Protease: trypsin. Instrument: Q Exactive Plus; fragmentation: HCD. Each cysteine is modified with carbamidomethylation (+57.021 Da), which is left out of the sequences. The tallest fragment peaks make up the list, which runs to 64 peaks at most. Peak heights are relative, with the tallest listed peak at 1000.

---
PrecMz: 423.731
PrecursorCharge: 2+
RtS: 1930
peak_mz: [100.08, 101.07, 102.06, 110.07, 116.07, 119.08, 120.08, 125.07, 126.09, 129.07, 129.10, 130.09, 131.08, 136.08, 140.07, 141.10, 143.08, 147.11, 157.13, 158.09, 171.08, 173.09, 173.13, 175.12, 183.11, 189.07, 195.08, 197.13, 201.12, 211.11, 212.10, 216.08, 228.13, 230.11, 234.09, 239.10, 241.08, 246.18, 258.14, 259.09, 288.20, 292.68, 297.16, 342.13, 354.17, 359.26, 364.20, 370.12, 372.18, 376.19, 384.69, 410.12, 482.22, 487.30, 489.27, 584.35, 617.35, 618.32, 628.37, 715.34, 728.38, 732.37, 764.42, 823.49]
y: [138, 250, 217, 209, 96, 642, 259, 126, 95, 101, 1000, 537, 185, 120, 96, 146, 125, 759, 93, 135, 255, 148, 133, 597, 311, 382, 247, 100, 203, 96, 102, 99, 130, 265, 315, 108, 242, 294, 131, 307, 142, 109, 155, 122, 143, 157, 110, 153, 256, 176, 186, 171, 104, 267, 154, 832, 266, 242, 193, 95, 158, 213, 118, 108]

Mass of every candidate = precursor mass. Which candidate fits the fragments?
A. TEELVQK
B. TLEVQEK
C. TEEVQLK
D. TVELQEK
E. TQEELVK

Option E: TQEELVK.

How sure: probable, 95%
Labelled peaks: 101.07 (Imm-Q), 102.06 (Imm-E), 129.10 (y1-H2O), 130.09 (y1-NH3), 147.11 (y1), 212.10 (b2-H2O), 230.11 (b2), 246.18 (y2), 342.13 (b3-NH3), 359.26 (y3), 364.20 (y6-H2O++), 617.35 (y5), 728.38 (y6-NH3)